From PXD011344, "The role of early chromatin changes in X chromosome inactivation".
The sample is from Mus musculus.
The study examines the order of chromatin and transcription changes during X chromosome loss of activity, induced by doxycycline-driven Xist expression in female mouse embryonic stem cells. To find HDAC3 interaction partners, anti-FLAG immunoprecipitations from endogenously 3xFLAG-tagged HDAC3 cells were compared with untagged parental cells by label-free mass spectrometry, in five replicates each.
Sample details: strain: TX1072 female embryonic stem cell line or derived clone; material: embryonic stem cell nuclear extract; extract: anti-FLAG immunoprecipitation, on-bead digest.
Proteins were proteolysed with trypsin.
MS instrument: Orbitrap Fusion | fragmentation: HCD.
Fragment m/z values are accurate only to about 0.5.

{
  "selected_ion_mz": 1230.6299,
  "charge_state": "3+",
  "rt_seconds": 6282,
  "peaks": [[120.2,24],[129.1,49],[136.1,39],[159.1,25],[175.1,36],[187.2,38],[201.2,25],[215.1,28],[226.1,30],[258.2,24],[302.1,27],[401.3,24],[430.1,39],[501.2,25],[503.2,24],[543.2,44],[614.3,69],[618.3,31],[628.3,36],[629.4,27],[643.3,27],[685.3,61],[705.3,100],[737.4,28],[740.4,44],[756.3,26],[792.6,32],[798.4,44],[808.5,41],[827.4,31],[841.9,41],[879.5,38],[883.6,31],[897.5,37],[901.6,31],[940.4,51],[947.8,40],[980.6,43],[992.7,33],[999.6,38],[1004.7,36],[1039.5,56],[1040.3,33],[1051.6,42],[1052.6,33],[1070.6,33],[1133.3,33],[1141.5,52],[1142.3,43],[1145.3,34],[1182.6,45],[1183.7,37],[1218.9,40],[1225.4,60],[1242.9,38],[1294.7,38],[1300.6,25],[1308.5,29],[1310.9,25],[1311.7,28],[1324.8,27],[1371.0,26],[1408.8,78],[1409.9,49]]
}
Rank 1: (-17.03)-QDYIDYSDSGKNTLVTEAVQAPQLAAEAVNVIKR
Conf.: 99%
Alternatives: none in contention
Formula: C161H257N43O56
Monoisotopic mass: 3688.8584 Da
From protein: H/ACA ribonucleoprotein complex subunit DKC1 (Dkc1, Q9ESX5)
Order taken from the database: Q1-I4, Y6-K11, T13-L14, T16-A18, V19-A21, Q23-L24, A26-N30, V31-K33
Fragment matches: 1408.8 -> y13; 685.3 -> b12(2+); 1141.5 -> b21(2+); 1409.9 -> y13 iso1; 841.9 -> b15(2+); 136.1 -> Imm-Y; 999.6 -> y9; 175.1 -> y1; 1004.7 -> y19(2+); 628.3 -> b11(2+); 1070.6 -> y10; 992.7 -> b18(2+); 792.6 -> b14(2+); 618.3 -> b5; 1311.7 -> y12; 1310.9 -> y25(2+) or b24(2+); 258.2 -> y4(2+); 503.2 -> b4